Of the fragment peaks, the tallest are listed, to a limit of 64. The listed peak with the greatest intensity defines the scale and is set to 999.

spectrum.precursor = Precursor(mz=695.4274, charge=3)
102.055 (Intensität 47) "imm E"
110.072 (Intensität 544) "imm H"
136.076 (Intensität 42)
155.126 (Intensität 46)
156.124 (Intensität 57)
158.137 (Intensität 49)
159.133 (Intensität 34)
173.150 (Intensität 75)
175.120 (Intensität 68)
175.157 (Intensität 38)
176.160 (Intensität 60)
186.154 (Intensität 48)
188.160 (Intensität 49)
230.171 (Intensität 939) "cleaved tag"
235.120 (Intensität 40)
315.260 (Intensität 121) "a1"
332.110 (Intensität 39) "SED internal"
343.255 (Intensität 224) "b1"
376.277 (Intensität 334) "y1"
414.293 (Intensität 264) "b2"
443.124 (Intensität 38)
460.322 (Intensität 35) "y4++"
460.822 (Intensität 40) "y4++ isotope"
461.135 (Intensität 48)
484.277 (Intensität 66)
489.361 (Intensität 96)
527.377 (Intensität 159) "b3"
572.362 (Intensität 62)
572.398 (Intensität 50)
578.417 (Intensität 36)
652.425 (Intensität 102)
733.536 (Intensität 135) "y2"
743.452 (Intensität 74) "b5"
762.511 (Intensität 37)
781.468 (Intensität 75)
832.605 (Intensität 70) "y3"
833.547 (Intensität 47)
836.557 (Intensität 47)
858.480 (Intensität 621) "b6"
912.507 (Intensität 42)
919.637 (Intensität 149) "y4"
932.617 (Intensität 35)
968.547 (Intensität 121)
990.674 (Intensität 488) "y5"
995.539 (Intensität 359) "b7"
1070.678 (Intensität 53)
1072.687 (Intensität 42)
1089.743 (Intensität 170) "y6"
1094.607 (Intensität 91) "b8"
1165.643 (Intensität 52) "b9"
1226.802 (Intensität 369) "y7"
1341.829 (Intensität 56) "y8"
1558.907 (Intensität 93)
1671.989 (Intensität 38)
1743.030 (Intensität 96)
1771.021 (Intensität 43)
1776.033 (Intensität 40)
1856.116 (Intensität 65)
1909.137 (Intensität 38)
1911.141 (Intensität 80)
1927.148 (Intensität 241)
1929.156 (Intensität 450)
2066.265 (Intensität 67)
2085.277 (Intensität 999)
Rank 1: [TMT6plex]-LAISEDHVASVK[TMT6plex]K[TMT6plex]
Conf.: high, 99%
Molecular formula: C85[13C]12H165N20[15N]3O26 | Calculated monoisotopic mass: 2083.2610 Da | Cleavages seen: 11 of 12 | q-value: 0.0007 | Protein's organism: Homo sapiens | Measured neutral mass: 2083.260 Da | Order not shown by the fragments: S4-E5

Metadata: The sample comes from Homo sapiens. Recorded for this sample: strain: iPSC line with NKX2-1 GFP and SFTPC tdTomato reporters; material: iPSC-derived alveolar epithelial type 2 cells; genotype: doxycycline-inducible KRAS G12D in AAVS1; extract: whole proteome; tmt mix: doxycycline vs vehicle. The sample was digested using trypsin. Acquisition was done on Q Exactive HF-X. Processing: isotope clusters collapsed and converted to charge 1; other peaks left as measured.